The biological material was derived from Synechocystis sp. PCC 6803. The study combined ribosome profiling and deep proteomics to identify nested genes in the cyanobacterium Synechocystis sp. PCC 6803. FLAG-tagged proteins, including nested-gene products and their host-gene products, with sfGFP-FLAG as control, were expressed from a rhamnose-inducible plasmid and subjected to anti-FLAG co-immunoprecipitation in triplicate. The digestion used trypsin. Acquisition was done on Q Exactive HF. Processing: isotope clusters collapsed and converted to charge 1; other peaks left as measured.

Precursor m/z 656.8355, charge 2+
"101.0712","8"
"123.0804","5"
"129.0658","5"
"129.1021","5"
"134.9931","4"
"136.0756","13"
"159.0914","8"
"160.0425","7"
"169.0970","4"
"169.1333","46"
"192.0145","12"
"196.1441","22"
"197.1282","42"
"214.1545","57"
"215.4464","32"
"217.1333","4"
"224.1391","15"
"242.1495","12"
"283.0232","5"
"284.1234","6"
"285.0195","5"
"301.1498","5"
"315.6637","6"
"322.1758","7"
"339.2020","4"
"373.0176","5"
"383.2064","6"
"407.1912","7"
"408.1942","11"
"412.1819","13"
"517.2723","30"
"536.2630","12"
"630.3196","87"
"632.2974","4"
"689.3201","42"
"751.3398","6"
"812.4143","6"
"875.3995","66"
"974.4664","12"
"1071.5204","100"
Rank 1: QLPVWGDGSPTR
Assignment confidence: 99%
Next best: -
Share of listed intensity explained: 63%; Backbone bonds with an ion: 6 of 11; Protein: GDP-L-fucose synthase (fcl, P72585); Location: 201-212; Neutral mass: 1311.656 Da; Order taken from the database: Q1-L2, G8-R12
Assigned peaks:
"101.0712","8" "a1"
"123.0804","5" "n/a"
"129.0658","5" "n/a"
"129.1021","5" "n/a"
"134.9931","4" "n/a"
"136.0756","13" "n/a"
"159.0914","8" "immonium W"
"160.0425","7" "n/a"
"169.0970","4" "n/a"
"169.1333","46" "int PV-CO"
"192.0145","12" "n/a"
"196.1441","22" "n/a"
"197.1282","42" "int PV"
"214.1545","57" "a2"
"215.4464","32" "n/a"
"217.1333","4" "n/a"
"224.1391","15" "b2-H2O"
"242.1495","12" "b2"
"283.0232","5" "n/a"
"284.1234","6" "n/a"
"285.0195","5" "n/a"
"301.1498","5" "n/a"
"315.6637","6" "n/a"
"322.1758","7" "b3-NH3"
"339.2020","4" "b3"
"373.0176","5" "n/a"
"383.2064","6" "int PVW"
"407.1912","7" "n/a"
"408.1942","11" "n/a"
"412.1819","13" "n/a"
"517.2723","30" "y5"
"536.2630","12" "y10++"
"630.3196","87" "n/a"
"632.2974","4" "y6"
"689.3201","42" "y7"
"751.3398","6" "n/a"
"812.4143","6" "n/a"
"875.3995","66" "y8"
"974.4664","12" "y9"
"1071.5204","100" "y10"